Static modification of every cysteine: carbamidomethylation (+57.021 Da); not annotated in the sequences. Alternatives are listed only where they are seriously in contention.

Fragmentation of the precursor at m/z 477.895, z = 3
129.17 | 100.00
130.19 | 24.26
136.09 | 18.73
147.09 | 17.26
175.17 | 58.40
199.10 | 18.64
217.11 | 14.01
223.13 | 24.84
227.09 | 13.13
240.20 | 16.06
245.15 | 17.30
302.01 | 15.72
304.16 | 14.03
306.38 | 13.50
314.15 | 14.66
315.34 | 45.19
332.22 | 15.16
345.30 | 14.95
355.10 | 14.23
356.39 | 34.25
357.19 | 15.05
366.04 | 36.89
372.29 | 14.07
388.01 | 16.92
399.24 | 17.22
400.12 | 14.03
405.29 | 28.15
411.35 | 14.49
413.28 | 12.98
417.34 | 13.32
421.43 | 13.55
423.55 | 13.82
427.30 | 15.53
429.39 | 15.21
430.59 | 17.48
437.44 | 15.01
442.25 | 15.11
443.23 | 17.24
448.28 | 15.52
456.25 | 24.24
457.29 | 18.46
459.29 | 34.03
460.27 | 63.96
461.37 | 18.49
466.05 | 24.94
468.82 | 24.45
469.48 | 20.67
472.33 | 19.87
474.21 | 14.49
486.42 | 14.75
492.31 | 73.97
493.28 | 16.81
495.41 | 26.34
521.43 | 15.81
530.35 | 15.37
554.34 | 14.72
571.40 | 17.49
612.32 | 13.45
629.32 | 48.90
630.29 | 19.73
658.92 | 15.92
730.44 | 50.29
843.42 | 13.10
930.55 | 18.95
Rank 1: KEN[Deamidated]ESLTHSTER (fairly high)
Modifications: deamidation on N3
Chemical formula: C57H94N18O25
Cleavages seen: 9 of 11
From protein: Palladin (Palld, Q9ET54)
Stretches of unproven order: K1-N3
Fragment matches: 492.31 y4 | 175.17 y1 | 730.44 y6 | 629.32 y5 | 315.34 y5(2+) | 366.04 y6(2+) | 405.29 y3 | 466.05 y8(2+) | 630.29 y5 13C | 930.55 y8 | 493.28 y4 13C | 240.20 b2-H2O | 530.35 y9(2+) | 345.30 a3 | 304.16 y2 | 612.32 y5-NH3 | 843.42 y7

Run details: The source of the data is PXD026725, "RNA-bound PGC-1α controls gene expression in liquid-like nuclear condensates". Derived from Mus musculus. Proteolysis was carried out with trypsin. The fragment scans are low resolution (about ±0.5 m/z).